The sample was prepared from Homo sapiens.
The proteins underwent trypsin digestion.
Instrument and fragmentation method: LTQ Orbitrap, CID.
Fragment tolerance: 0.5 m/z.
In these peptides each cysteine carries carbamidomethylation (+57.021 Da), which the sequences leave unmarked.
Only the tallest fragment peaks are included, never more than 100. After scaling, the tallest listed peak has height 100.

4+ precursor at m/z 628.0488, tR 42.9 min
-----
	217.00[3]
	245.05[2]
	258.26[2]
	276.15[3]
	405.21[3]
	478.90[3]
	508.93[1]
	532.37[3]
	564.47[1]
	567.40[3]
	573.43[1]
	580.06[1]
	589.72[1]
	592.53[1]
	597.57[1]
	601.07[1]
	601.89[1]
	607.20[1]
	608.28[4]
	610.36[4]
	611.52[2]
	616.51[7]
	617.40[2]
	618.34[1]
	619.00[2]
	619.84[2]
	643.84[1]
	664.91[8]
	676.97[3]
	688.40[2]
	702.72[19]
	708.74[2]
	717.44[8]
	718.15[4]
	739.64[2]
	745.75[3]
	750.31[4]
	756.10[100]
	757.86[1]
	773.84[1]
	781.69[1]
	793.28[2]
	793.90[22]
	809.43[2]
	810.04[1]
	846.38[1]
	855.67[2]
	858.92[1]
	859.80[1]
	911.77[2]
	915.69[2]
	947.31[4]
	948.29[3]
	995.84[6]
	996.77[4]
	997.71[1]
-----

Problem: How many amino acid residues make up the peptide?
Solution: It contains 22 residues.

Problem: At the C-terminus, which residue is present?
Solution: Lysine (K).

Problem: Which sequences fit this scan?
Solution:
* MLCLVAMEKPASTNSDDVRDEK (prob. 0.99)

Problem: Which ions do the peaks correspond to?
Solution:
mz,ion
276.15,y2
664.91,y18+++
702.72,y19+++
756.10,y20+++
405.21,b3